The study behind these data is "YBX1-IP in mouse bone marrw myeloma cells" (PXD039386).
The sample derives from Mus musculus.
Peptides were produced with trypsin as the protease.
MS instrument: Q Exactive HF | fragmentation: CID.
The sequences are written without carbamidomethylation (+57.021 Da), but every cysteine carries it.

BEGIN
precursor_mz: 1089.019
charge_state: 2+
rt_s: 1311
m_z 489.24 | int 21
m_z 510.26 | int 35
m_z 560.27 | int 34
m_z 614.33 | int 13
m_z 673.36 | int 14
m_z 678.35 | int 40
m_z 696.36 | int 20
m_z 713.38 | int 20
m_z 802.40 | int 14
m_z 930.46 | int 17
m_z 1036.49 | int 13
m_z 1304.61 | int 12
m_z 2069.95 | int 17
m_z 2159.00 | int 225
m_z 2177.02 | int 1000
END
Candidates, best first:
- QPTVTSVCSESAQELAEGQR, probability 90%
PTMs: only the fixed ones | Theoretical neutral mass: 2176.0066 Da | Matched intensity: 80% | Bond coverage: 8 of 19 | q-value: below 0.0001 | Source protein: PDZ and LIM domain protein 5 (Pdlim5, Q8CI51) | Order not fixed by the main ion series: Q1-S6, S9-A12, E17-R20
What each peak is: 489.24 y4, 510.26 b5-NH3, 560.27 y5, 614.33 b6, 673.36 y6, 696.36 b7-NH3, 713.38 b7, 802.40 y7, 930.46 y8, 1304.61 y12, 2177.02 p